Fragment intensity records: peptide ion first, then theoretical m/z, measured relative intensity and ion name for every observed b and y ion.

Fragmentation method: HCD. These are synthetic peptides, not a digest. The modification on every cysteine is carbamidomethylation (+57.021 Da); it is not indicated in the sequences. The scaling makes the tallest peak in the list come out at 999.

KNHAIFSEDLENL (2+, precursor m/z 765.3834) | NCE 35
521.751 (999) b9(2+)
564.325 (629) b5
1042.495 (529) b9
246.145 (420) y2
711.394 (350) b6
451.241 (310) b4
380.204 (190) b3
578.293 (190) b10(2+)
464.238 (160) b8(2+)
1155.579 (160) b10
132.102 (140) y1
927.468 (130) b8
1284.622 (130) b11
642.815 (120) b11(2+)
798.426 (100) b7
399.716 (80) b7(2+)
375.187 (40) y3
699.836 (30) b12(2+)

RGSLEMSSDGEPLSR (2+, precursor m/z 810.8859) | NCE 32
658.352 (999) y6
472.288 (899) y4
963.420 (869) b9
1149.484 (619) b11
175.119 (330) y1
543.289 (170) b5
1078.483 (110) y10
1464.663 (110) y14
1020.441 (70) b10
674.329 (60) b6
1446.653 (60) b14
262.151 (50) y2
1207.526 (50) y11
1359.621 (50) b13
761.361 (40) b7
773.379 (40) y7
848.393 (40) b8
860.411 (40) y8
623.772 (30) b12(2+)
301.162 (20) b3
414.246 (20) b4
575.246 (20) b11(2+)
601.330 (20) y5
1320.610 (20) y12
1407.642 (20) y13
214.130 (10) b2

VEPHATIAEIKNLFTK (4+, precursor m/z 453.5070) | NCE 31
495.952 (999) y13(3+)
528.303 (709) y14(3+)
622.356 (669) y5
750.451 (559) y6
674.895 (529) y12(2+)
432.271 (470) y7(2+)
229.118 (400) b2
248.160 (380) y2
147.113 (290) y1
743.425 (290) y13(2+)
532.311 (260) y9(2+)
395.229 (220) y3
639.377 (200) y11(2+)
863.535 (200) y7
1063.615 (170) y9
992.578 (160) y8
375.729 (150) y6(2+)
508.313 (120) y4
588.853 (120) y10(2+)
635.315 (70) b6
748.399 (60) b7
232.119 (50) b4(2+)
463.230 (50) b4
496.792 (50) y8(2+)
595.332 (50) b11(2+)
819.436 (50) b8
1277.746 (50) y11
948.479 (40) b9
1176.699 (30) y10
318.161 (20) b6(2+)
534.267 (10) b5
652.354 (10) b12(2+)

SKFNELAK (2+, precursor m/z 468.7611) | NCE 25
721.388 (999) y6
216.134 (270) b2
574.320 (140) y5
425.245 (130) y7(2+)
147.113 (110) y1
790.409 (80) b7
218.150 (60) y2
331.234 (40) y3
363.203 (40) b3
719.372 (40) b6
606.288 (20) b5

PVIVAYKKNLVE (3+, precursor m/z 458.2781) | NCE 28
148.060 (999) y1
197.128 (939) b2
588.853 (739) y10(2+)
638.387 (529) y11(2+)
310.213 (380) b3
409.281 (290) b4
532.311 (280) y9(2+)
247.129 (240) y2
480.318 (240) b5
563.853 (230) b10(2+)
507.311 (120) b9(2+)
602.351 (120) y5
482.777 (110) y8(2+)
613.387 (90) b11(2+)
730.446 (90) y6
964.546 (90) y8
447.258 (60) y7(2+)
365.727 (50) y6(2+)
893.509 (50) y7
1063.615 (40) y9
643.381 (30) b6

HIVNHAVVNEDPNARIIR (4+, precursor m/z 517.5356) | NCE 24
420.264 (999) y7(2+)
698.389 (649) y12(2+)
336.682 (619) b6(2+)
648.855 (589) y11(2+)
614.807 (450) b11(2+)
386.217 (370) b7(2+)
301.164 (340) b5(2+)
599.320 (280) y10(2+)
733.907 (150) y13(2+)
606.331 (130) y16(3+)
435.751 (100) b8(2+)
601.320 (80) b5
251.150 (60) b2
477.778 (60) y8(2+)
542.299 (60) y9(2+)
644.025 (60) y17(3+)
464.262 (50) b4
489.607 (40) y13(3+)
492.772 (40) b9(2+)
771.426 (40) b7
557.294 (30) b10(2+)
672.358 (20) b6
175.119 (10) y1
535.294 (10) y14(3+)
870.494 (10) b8

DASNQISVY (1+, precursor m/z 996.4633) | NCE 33
516.205 (999) b5
388.146 (300) b4
629.289 (260) b6
187.071 (170) b2
274.103 (130) b3
716.321 (70) b7
281.150 (30) y2
815.389 (30) b8
182.081 (20) y1
368.182 (10) y3

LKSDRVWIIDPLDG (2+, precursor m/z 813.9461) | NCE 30
1226.689 (999) b10
401.203 (849) y4
1111.662 (430) b9
613.848 (310) b10(2+)
998.578 (290) b8
516.230 (220) y5
662.375 (210) b11(2+)
499.793 (170) b8(2+)
885.494 (150) b7
776.430 (90) b13(2+)
1385.706 (80) y12
304.150 (70) y3
718.917 (70) b12(2+)
242.186 (60) b2
556.335 (60) b9(2+)
191.066 (50) y2
443.251 (50) b7(2+)
699.415 (50) b6
600.346 (40) b5
757.404 (30) y13(2+)
629.314 (20) y6
1323.742 (20) b11

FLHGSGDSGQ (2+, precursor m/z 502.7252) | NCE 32
147.076 (999) y1
398.219 (340) b3
204.098 (320) y2
858.374 (300) b9
714.321 (280) b7
801.353 (150) b8
455.240 (90) b4
542.272 (60) b5
599.294 (40) b6
261.160 (30) b2
291.130 (30) y3

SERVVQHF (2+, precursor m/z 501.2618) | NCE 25
418.722 (999) b7(2+)
699.378 (769) b6
303.145 (340) y2
571.320 (130) b5
836.437 (80) b7
393.224 (60) y6(2+)
166.086 (50) y1
431.204 (50) y3
350.193 (40) b6(2+)
472.251 (30) b4
629.341 (30) y5
373.183 (20) b3
530.272 (20) y4
217.082 (10) b2

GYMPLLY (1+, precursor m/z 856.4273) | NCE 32
505.302 (999) y4
295.165 (909) y2
562.269 (360) b5
352.133 (230) b3
449.185 (210) b4
675.353 (180) b6
221.092 (160) b2
182.081 (150) y1
408.249 (90) y3
636.343 (90) y5

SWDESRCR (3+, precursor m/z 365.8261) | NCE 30
411.680 (999) y6(2+)
354.166 (490) y5(2+)
289.645 (380) y4(2+)
504.719 (290) y7(2+)
175.119 (180) y1
335.150 (70) y2
274.119 (60) b2

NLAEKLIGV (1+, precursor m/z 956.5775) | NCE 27
669.393 (999) b6
782.477 (869) b7
428.214 (270) b4
556.309 (210) b5
228.134 (160) b2
299.171 (130) b3
839.499 (130) b8
529.371 (120) y5
658.413 (50) y6
729.451 (50) y7